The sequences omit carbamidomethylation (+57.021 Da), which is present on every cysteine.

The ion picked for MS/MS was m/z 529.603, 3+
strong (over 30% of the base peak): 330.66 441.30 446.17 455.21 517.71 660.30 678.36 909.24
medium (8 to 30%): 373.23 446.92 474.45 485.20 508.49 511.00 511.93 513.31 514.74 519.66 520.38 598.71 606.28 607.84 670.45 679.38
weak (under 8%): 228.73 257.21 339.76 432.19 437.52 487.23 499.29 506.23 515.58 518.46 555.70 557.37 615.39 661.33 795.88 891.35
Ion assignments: {"y6++": 339.76, "y3": 373.23, "b4-H2O": 441.30, "b8-H2O++": 446.17, "b8++": 455.21, "y4": 474.45, "y9-H2O++": 499.29, "y9++": 508.49, "y5-H2O": 513.31, "b10++": 557.37, "b11-H2O++": 598.71, "b11++": 607.84, "y11++": 615.39, "y12-H2O++": 670.45, "y6": 678.36, "b8-H2O": 891.35, "b8": 909.24}
Best hit: DNQTIHSLFGTPTR
Confidence: high, 99%
Modified residues: none; Monoisotopic mass: 1585.7849 Da; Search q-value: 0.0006; From protein: Probable nucleoredoxin 1-2 (Os03g0405900, Q7Y0F2); Organism: Oryza sativa; Measured neutral mass: 1585.787 Da

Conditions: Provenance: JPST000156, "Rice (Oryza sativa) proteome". The sample is from Oryza sativa. Conditions of this sample: material: undifferentiated cultured cells; extract: tryptic digest; fraction: IEF fraction 4. Protein cleavage by trypsin. Measurements were performed with LTQ Orbitrap as the instrument. Fragment m/z values are accurate only to about 0.5.